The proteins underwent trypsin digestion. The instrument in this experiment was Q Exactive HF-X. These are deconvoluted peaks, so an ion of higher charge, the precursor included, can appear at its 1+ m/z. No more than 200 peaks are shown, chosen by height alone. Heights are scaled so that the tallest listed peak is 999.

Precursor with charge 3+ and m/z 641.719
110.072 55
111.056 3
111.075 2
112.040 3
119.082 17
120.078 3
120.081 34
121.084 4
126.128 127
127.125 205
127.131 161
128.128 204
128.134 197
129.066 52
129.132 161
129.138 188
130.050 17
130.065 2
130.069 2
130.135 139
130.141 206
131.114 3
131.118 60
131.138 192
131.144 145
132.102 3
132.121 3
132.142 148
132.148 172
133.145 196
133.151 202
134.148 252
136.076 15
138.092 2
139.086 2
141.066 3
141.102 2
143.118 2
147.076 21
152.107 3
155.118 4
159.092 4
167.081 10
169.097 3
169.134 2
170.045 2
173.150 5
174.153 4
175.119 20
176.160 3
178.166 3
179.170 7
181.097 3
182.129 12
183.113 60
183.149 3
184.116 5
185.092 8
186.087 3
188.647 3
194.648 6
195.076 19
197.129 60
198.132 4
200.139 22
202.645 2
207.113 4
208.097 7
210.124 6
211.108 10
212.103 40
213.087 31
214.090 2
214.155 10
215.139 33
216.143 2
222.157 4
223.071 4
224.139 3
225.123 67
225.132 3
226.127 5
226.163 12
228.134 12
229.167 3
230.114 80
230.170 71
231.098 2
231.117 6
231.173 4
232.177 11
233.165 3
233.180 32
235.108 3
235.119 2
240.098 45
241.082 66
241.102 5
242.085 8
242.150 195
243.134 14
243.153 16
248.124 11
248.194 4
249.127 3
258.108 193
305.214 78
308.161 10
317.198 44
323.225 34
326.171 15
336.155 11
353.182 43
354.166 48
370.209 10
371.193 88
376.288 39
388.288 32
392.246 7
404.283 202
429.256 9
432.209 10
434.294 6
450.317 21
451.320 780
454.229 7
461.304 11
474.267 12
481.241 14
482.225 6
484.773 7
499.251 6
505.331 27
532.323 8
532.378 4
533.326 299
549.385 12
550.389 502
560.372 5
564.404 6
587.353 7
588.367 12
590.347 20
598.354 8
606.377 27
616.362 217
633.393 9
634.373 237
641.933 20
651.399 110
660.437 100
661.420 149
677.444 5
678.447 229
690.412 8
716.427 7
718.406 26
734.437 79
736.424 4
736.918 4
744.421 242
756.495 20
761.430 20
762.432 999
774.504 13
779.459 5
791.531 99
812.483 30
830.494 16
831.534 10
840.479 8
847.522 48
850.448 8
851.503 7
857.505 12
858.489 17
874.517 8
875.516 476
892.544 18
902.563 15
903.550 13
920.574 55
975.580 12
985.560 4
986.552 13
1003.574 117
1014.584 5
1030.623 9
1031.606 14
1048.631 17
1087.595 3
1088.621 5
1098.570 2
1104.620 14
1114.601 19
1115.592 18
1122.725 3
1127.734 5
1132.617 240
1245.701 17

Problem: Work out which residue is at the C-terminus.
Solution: K, that is, lysine.

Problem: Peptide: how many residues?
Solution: Its length is 11 residues.

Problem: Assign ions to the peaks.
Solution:
mz,ion
451.320,y1
226.163,y1++
550.389,y2
678.447,y3
791.531,y4
920.574,y5
1048.631,y6
404.283,b1
533.326,b2
634.373,b3
762.432,b4
875.516,b5
1003.574,b6
1132.617,b7
1245.701,b8
434.294,y1-NH3
532.378,y2-H2O
660.437,y3-H2O
661.420,y3-NH3
774.504,y4-NH3
902.563,y5-H2O
903.550,y5-NH3
1030.623,y6-H2O
1031.606,y6-NH3
616.362,b3-H2O
744.421,b4-H2O
857.505,b5-H2O
858.489,b5-NH3
985.560,b6-H2O
986.552,b6-NH3
1114.601,b7-H2O
376.288,a1
505.331,a2
606.377,a3
734.437,a4
847.522,a5
975.580,a6
1104.620,a7
200.139,int QV-CO
212.103,int TQ-H2O
213.087,int ET-H2O
214.155,int QL-CO
215.139,int EL-CO
225.123,int EL-H2O
228.134,int QV
230.114,int TQ
231.098,int ET
240.098,int QE-H2O
242.150,int QL
243.134,int EL
258.108,int QE
353.182,int LQE-H2O
370.209,int QLQ
371.193,int LQE
499.251,int QLQE
305.214,whole tag
126.128,tag reporter
127.125,tag reporter
127.131,tag reporter
128.128,tag reporter
128.134,tag reporter
129.132,tag reporter
129.138,tag reporter
130.135,tag reporter
130.141,tag reporter
131.138,tag reporter
131.144,tag reporter
132.142,tag reporter
132.148,tag reporter
133.145,tag reporter
133.151,tag reporter
134.148,tag reporter
214.090,int ET-H2O iso1
216.143,int EL-CO iso1
226.127,int EL-H2O iso1
231.117,int TQ iso1
241.102,int QE-H2O iso1
243.153,int QL iso1

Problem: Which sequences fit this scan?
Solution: [TMTpro]-VETQLQELQVK[TMTpro]
Confidence in the match: 99%